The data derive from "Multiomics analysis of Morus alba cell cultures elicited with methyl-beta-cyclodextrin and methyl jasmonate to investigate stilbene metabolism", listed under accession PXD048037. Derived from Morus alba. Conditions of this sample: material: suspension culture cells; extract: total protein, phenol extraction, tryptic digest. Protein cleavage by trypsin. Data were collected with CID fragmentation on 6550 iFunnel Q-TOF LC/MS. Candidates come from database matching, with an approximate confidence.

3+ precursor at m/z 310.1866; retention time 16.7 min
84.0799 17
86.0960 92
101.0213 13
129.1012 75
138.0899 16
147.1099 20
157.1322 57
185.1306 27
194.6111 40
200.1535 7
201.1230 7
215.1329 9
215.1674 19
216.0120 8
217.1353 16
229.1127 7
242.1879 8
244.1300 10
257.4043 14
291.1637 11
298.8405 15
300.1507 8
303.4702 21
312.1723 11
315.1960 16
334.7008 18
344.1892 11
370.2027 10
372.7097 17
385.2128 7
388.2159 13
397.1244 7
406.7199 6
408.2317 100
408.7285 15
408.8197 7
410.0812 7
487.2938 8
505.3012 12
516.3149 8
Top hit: LADLKPSGK
Confidence: 0.99
Modified residues: none | Explained intensity: 65% | Neutral mass: 927.538 Da
Peak identities: {"408.2317": "y8^2+", "86.0960": "imm. L/I", "129.1012": "y1-H2O", "157.1322": "a2", "194.6111": "y4^2+", "185.1306": "b2", "147.1099": "y1", "84.0799": "imm. K-NH3", "372.7097": "y7^2+", "315.1960": "y6^2+", "388.2159": "y4", "291.1637": "y3", "370.2027": "y4-H2O", "516.3149": "y5", "300.1507": "b3"}